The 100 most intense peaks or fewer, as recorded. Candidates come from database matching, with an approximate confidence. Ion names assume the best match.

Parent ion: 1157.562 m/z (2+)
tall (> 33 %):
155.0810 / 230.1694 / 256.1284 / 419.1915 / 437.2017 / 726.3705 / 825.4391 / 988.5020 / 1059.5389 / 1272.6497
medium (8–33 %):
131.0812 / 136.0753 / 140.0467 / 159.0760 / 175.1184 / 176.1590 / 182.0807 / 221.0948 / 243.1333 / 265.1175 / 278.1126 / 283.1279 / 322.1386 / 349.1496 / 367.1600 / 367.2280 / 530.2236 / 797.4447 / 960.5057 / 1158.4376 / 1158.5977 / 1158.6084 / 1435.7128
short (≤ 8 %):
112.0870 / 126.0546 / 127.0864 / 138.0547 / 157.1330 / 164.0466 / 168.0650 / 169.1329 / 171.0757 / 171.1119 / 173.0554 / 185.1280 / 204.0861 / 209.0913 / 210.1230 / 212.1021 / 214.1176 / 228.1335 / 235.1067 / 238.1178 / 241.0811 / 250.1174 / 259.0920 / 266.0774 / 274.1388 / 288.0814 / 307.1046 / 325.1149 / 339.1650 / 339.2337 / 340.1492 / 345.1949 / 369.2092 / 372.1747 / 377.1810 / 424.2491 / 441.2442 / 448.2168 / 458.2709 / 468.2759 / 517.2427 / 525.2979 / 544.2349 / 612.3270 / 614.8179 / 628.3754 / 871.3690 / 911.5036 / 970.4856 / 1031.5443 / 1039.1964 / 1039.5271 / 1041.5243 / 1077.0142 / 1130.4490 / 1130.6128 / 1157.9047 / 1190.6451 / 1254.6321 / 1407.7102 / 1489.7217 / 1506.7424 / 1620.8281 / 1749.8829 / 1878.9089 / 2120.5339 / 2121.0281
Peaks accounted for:
182.0807 y1
283.1279 y2
340.1492 y3
437.2017 y4
367.2280 b1
468.2759 b2
525.2979 b3
612.3270 b4
726.3705 b5
825.4391 b6
988.5020 b7
1059.5389 b8
1272.6497 b10
1435.7128 b11
1506.7424 b12
265.1175 y2-H2O
322.1386 y3-H2O
419.1915 y4-H2O
970.4856 b7-H2O
1041.5243 b8-H2O
1254.6321 b10-H2O
1489.7217 b12-NH3
339.2337 a1
797.4447 a6
960.5057 a7
1031.5443 a8
1407.7102 a11
127.0864 int(PG-CO)
131.0812 int(TG-CO)
155.0810 int(PG)
157.1330 int(AL-CO)
159.0760 int(TG)
171.1119 int(AV)
185.1280 int(AL)
214.1176 int(NV)
235.1067 int(YA)
238.1178 int(PGT-H2O)
241.0811 int(EE-H2O)
243.1333 int(LE)
250.1174 int(NY-CO)
256.1284 int(PGT)
259.0920 int(EE)
278.1126 int(NY)
349.1496 int(NYA)
372.1747 int(LEE)
377.1810 int(NVY)
448.2168 int(NVYA)
136.0753 immonium Y
230.1694 tag ion
Peptide call: [TMT6plex]-HTGSNVYAVNYALEEPGTY - near certain
PTMs: a TMT 6/10/11-plex tag on the N-terminus; Molecular formula: C101[13C]4H153N24[15N]O34; Calculated monoisotopic mass: 2313.1116 Da; Share of listed intensity explained: 74%; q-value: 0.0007; Source protein: Calponin-homology (CH) domain-containing protein (NEMVEDRAFT_v1g239614, A7RNL3); Taxon: Nematostella vectensis; Observed mass: 2313.109 Da; Order not shown by the fragments: V9-N10, L13-E15

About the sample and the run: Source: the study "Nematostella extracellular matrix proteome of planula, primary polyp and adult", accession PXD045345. The sample is from Nematostella vectensis. Recorded for this sample: material: decellularized mesoglea (extracellular matrix). Digestion enzyme: trypsin. Spectrometer: Q Exactive.